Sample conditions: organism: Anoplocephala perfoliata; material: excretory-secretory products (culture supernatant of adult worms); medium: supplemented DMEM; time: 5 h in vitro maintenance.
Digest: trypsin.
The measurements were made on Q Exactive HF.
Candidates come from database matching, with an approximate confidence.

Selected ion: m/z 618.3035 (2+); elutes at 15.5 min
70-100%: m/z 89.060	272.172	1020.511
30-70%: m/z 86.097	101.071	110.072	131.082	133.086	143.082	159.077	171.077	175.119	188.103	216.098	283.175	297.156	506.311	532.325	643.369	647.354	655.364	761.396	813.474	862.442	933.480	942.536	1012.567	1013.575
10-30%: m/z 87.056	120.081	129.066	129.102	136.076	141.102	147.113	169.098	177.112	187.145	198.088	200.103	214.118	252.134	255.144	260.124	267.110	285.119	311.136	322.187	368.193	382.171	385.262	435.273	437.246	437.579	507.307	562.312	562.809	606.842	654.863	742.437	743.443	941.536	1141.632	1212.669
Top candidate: NTSATNDFIPR
Reliability: very high
Close rivals: n/a
Molecular formula: C52H82N16O19; Calculated monoisotopic mass: 1234.5942 Da; Error: -1.4 ppm; Matched intensity: 35%; Backbone bonds with an ion: 8 of 10
Fragment matches: 86.097: immonium L/I; 87.056: a(1); 120.081: immonium F; 175.119: y(1); 188.103: a(2); 198.088: b(2)-H2O; 216.098: b(2); 255.144: y(2)-NH3; 260.124: internal TSA; 272.172: y(2); 285.119: b(3)-H2O; 532.325: y(4); 647.354: y(5); 761.396: y(6); 862.442: y(7); 933.480: y(8); 1020.511: y(9)